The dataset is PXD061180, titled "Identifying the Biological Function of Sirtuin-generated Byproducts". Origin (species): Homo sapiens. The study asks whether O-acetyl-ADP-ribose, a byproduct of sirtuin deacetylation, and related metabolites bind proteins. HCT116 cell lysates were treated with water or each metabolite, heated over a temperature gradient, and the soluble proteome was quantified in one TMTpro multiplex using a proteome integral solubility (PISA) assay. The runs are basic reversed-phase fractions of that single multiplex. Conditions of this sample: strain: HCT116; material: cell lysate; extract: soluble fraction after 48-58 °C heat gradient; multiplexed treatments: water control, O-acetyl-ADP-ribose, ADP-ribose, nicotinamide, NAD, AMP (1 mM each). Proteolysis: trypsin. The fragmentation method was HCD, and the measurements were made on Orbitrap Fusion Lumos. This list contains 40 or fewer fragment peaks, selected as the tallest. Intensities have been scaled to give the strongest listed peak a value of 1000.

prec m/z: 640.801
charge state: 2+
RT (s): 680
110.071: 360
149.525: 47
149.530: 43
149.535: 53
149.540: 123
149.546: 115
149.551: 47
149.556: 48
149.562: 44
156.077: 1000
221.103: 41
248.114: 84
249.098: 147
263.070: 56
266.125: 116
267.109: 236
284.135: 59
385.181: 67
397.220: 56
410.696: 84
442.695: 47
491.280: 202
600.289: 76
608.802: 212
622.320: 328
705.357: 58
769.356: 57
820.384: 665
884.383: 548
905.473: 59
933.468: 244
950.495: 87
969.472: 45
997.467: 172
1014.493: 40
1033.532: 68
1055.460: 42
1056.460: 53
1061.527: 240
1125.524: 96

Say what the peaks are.
156.077: y1, 284.135: y2, 397.220: y3, 491.280: b2, 622.320: b3, 769.356: b4, 884.383: b5, 997.467: b6, 1125.524: b7, 266.125: y2-H2O, 267.109: y2-NH3, 248.114: y4-NH3^2+, 705.357: b4-CH4SO, 820.384: b5-CH4SO, 933.468: b6-CH4SO, 1061.527: b7-CH4SO, 969.472: a6, 608.802: p-CH4SO^2+, 263.070: internal M(+15.99)D, 110.071: imm. H

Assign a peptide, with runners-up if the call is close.
(+304.21)-GEMM(+15.99)DLQH (confidence 98%)